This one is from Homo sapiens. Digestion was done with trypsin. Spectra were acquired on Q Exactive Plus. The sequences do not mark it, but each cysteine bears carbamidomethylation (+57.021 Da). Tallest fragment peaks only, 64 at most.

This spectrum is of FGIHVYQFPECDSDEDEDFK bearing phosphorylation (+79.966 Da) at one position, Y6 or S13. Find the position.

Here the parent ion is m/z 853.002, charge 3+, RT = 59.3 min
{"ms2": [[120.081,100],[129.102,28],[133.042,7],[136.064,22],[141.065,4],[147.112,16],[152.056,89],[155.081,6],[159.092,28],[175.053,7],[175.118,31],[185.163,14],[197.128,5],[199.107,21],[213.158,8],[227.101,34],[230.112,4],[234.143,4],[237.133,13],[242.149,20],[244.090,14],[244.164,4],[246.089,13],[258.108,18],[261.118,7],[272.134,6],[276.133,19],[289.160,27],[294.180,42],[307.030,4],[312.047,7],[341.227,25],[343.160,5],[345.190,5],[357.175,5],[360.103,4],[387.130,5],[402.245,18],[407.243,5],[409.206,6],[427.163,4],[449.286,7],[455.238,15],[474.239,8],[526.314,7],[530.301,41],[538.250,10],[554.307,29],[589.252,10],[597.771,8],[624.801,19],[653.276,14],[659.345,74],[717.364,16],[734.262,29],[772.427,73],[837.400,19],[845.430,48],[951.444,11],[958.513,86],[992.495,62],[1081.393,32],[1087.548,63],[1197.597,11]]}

The modification is on S13: FGIHVYQFPECDS[Phospho]DEDEDFK. Ion evidence (b6 at 717.364, b7 at 845.430 and b8 at 992.495) fits S13, not Y6.

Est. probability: 0.99
Identified fragments: 120.081 is imm F | 992.495 is b8 | 845.430 is b7 | 294.180 is y2 | 1081.393 is y9-H3PO4 | 734.262 is y12-H3PO4 2+ | 554.307 is b5 | 129.102 is y1-H2O | 147.112 is y1 | 717.364 is b6 | 455.238 is b4 | 653.276 is y5 | 538.250 is y4 | 526.314 is a5 | 261.118 is y4-NH3 2+ | 133.042 is imm C(cam) | 409.206 is y3 | 387.130 is internal PEC | 360.103 is internal DED
Likely co-fragmented peptide: IVVHCNNNQDFQEWLEQLNR (3+, m/z 852.74): 175.118 is y1 | 213.158 is b2 | 289.160 is y2 | 402.245 is y3 | 449.286 is b4 | 530.301 is y4 | 659.345 is y5 | 772.427 is y6 | 837.400 is b7 | 951.444 is b8 | 958.513 is y7 | 1087.548 is y8